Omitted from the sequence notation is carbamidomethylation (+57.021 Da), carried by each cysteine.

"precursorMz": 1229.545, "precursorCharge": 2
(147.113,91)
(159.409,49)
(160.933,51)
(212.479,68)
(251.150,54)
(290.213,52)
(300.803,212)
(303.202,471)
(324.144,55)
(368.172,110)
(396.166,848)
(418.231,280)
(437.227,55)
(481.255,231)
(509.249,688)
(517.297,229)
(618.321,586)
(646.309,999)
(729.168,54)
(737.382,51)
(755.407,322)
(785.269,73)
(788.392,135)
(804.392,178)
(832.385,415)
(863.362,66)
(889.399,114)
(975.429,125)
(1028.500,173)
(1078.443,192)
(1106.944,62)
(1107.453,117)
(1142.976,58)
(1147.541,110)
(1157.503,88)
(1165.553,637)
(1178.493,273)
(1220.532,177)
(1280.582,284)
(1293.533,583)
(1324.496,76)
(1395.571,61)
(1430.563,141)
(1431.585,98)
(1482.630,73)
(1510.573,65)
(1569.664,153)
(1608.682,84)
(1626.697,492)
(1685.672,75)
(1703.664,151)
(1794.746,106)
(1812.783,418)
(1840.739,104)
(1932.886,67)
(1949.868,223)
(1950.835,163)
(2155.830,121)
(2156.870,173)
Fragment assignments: 147.113 (y1) | 251.150 (internal HL) | 303.202 (y3) | 324.144 (internal HW) | 368.172 (a3) | 396.166 (b3) | 418.231 (y4) | 437.227 (internal LHW) | 481.255 (a4) | 509.249 (b4) | 517.297 (y5) | 646.309 (b5) | 737.382 (y7-H2O) | 755.407 (y7) | 804.392 (a6) | 832.385 (b6) | 889.399 (b7) | 975.429 (y18++) | 1028.500 (y10) | 1078.443 (b19++) | 1106.944 (b20++) | 1107.453 (b20++ isotope) | 1147.541 (y11-H2O) | 1165.553 (y11) | 1178.493 (b10) | 1220.532 (precursor-H2O++) | 1280.582 (y12) | 1293.533 (b11) | 1430.563 (b12) | 1482.630 (y14) | 1569.664 (y15) | 1608.682 (y16-H2O) | 1626.697 (y16) | 1685.672 (b15-H2O) | 1703.664 (b15) | 1794.746 (y17-H2O) | 1812.783 (y17) | 1840.739 (b16) | 1949.868 (y18)
Candidate: [Gln->pyro-Glu]-QFHLHWGSSDDHGSEHTVDGVK (99%)
PTMs: cyclisation to pyroglutamate on the N-terminus; Theoretical neutral mass: 2457.0734 Da; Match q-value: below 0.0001; Protein: Carbonic anhydrase 3 (Ca3, P14141); Protein positions: 92-113; Organism: Rattus norvegicus; Stretches of unproven order: Q1-H3, S9-D10, G13-E15

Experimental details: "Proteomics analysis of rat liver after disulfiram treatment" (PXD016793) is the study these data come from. The sample derives from Rattus norvegicus. The sample: strain: Sprague-Dawley; material: liver; treatment: disulfiram; dose: 100 mg/kg body weight; medium: standard diet; time: 12 weeks. Digestion protease: trypsin. Instrument: Q Exactive (fragmentation by HCD).